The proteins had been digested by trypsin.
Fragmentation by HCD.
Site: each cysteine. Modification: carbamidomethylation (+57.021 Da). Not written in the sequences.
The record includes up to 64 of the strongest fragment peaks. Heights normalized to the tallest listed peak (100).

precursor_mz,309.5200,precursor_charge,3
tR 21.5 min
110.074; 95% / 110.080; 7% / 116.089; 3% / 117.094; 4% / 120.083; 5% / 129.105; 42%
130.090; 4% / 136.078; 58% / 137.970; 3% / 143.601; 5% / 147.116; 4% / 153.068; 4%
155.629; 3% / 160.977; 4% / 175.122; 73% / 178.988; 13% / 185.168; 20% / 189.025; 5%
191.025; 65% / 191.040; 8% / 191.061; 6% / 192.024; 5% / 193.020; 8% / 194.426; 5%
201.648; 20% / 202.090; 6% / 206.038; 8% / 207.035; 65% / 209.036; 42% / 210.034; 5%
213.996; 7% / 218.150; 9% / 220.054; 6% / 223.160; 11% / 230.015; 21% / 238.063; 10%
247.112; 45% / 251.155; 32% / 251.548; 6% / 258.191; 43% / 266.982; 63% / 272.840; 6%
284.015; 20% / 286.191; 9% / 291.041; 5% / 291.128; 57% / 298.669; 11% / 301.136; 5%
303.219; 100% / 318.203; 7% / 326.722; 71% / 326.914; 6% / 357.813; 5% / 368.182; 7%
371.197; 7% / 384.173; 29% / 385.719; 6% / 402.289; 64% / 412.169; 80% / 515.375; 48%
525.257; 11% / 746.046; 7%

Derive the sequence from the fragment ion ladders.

In neutral form, the 3+ precursor at m/z 309.5200 has a mass of 925.538 Da.

y series, read from the C-terminus, beginning at water plus a proton (19.018):
y1 147.116: +128.098 = K
y2 303.219: +156.103 = R
y3 402.289: +99.070 = V
y4 515.375: +113.086 = L/I
MH+ - last y ion: 411.17 = a gap that this step does not resolve

The steps fix [411.17]LVRK, where a mass stands for residues that they leave open. Mass does not tell L from I, so L stands for either.

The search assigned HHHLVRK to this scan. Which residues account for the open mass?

411.17 Da is HHH, whose residues add up to 411.177.
Whole peptide: calculated 925.536 Da, measured 925.538.

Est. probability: 95%
Peak assignments: {"immonium H": 110.07, "y1-H2O": 129.11, "y1-NH3": 130.09, "y2-NH3^2+": 143.60, "y1": 147.12, "y3^2+": 201.65, "y5^3+": 218.15, "y4^2+": 258.19, "y2-NH3": 286.19, "y2": 303.22, "y5^2+": 326.72, "y3": 402.29, "y4": 515.38}